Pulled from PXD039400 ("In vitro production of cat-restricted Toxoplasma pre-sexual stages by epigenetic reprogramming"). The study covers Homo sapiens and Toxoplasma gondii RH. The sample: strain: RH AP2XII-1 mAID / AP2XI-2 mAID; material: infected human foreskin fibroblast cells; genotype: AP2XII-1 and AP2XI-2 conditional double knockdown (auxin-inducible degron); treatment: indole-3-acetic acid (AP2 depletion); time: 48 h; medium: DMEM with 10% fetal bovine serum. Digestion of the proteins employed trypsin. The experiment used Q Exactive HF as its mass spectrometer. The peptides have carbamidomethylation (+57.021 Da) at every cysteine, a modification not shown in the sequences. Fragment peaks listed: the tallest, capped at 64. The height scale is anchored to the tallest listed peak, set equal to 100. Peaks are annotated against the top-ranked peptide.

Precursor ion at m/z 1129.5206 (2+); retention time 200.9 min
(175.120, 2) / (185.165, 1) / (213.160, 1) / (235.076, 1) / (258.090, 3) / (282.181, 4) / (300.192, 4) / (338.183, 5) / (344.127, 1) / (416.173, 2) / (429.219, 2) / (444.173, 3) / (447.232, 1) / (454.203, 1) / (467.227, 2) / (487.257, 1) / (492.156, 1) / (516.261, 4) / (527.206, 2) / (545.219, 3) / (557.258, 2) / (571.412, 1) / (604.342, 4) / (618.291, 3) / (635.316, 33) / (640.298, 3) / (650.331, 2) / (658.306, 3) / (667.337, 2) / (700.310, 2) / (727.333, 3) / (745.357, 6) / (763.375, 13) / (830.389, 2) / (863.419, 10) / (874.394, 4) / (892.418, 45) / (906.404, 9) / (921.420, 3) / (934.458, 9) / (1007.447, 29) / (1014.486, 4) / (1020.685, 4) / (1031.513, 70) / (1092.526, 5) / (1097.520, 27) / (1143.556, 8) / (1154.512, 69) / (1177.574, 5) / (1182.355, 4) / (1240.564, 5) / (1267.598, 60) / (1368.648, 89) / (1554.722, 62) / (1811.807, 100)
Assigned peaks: 175.120: y1 | 338.183: y2 | 467.227: y3 | 635.316: y5 | 763.375: y6 | 892.418: y7 | 1007.447: y8 | 1154.512: y9 | 1267.598: y10 | 1368.648: y11 | 1554.722: y12 | 1811.807: y14 | 906.404: y14^2 | 213.160: b2 | 300.192: b3 | 447.232: b4 | 618.291: y5-17 | 745.357: y6-18 | 282.181: b3-18 | 429.219: b4-18 | 185.165: a2 | 1097.520: precursor-64^2 | 235.076: int. SM[+15.9949] | 258.090: int. PC | 444.173: int. PCW | 492.156: int. SM[+15.9949]PC | 545.219: int. PCWT | 658.306: int. PCWTL
Proposed sequence: LVSM[+15.9949]PCWTLFDEQPAEYR
Conf.: 0.99
Next best: none
Error: +3.7 ppm
Backbone bonds with an ion: 14 of 17
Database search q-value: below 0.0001